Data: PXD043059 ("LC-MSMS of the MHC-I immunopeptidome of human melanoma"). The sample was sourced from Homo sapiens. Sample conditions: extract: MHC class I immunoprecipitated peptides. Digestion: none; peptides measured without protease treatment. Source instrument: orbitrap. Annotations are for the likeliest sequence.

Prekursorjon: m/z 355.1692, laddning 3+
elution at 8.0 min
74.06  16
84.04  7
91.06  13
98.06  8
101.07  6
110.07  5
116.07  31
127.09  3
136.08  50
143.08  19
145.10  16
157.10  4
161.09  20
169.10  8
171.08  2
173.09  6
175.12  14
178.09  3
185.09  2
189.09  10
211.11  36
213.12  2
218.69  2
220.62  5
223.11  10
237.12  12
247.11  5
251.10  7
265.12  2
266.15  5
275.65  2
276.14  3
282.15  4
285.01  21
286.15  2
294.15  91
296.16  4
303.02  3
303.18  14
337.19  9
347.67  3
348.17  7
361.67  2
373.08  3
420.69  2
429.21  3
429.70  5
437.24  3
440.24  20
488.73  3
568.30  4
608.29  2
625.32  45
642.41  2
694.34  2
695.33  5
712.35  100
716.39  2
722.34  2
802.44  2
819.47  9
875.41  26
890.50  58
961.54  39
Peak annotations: 175.12 [y1], 303.18 [y2], 440.24 [y3], 220.62 [y3^2], 568.30 [y4], 625.32 [y5], 712.35 [y6], 875.41 [y7], 488.73 [y8^2], 189.09 [b2], 286.15 [y2-17], 276.14 [y4-17^2], 608.29 [y5-17], 694.34 [y6-18], 695.33 [y6-17], 347.67 [y6-18^2], 348.17 [y6-17^2], 429.21 [y7-18^2], 171.08 [b2-18], 161.09 [a2], 223.11 [int. YS-28], 237.12 [int. TY-28], 247.11 [int. TY-18], 251.10 [int. YS], 265.12 [int. TY], 74.06 [Imm-T], 84.04 [Imm-Q-17], 101.07 [Imm-Q], 110.07 [Imm-H], 136.08 [Imm-Y]
Suggested sequence: STYSGQHQR (confidence 0.99)
Molecular formula: C43H66N16O16
Theoretical neutral mass: 1062.4843 Da
Precursor error: +1.4 ppm
Explained intensity: 49%
Cleavages seen: 8 of 8
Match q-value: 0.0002
Source protein: Integrator complex subunit 5 (INTS5, Q6P9B9)
Protein's organism: Homo sapiens
Measured neutral mass: 1062.486 Da